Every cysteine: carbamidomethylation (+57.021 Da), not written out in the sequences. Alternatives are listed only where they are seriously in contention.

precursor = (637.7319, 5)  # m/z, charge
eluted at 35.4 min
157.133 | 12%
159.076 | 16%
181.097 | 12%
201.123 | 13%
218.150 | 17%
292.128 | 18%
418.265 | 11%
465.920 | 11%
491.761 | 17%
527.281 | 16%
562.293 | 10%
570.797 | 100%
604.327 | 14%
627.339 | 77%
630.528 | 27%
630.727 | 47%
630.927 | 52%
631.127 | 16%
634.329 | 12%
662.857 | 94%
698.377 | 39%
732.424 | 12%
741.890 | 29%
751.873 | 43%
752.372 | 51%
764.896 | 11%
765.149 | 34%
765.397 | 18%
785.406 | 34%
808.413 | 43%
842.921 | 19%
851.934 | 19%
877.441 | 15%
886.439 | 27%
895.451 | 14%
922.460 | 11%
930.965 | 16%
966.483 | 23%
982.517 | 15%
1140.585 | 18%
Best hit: GAYQNNEIKHIYAISSAALSASYKADTVAK (fairly confident)
Modifications: none
Monoisotopic mass: 3183.6200 Da
Error: +1.0 ppm
Share of listed intensity explained: 76%
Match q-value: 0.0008
Precursor neutral mass: 3183.623 Da
Explained peaks: 159.076 is internal SA | 201.123 is y2-NH3 | 218.150 is y2 | 292.128 is b3 | 418.265 is y4 | 465.920 is y14+++ | 491.761 is y9++ | 527.281 is y10++ | 570.797 is y11++ | 604.327 is y6 | 627.339 is y12++ | 634.329 is p-NH3^5 | 662.857 is y13++ | 698.377 is y14++ | 732.424 is y7 | 741.890 is y15++ | 751.873 is b13++ | 752.372 is b13++ 13C | 785.406 is y16++ | 808.413 is b14++ | 842.921 is b15-H2O++ | 851.934 is b15++ | 886.439 is b16-H2O++ | 895.451 is b16++ | 930.965 is b17++ | 966.483 is b18++ | 982.517 is y9 | 1140.585 is y11

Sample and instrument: The digestion used trypsin. Fragment ions were generated by HCD.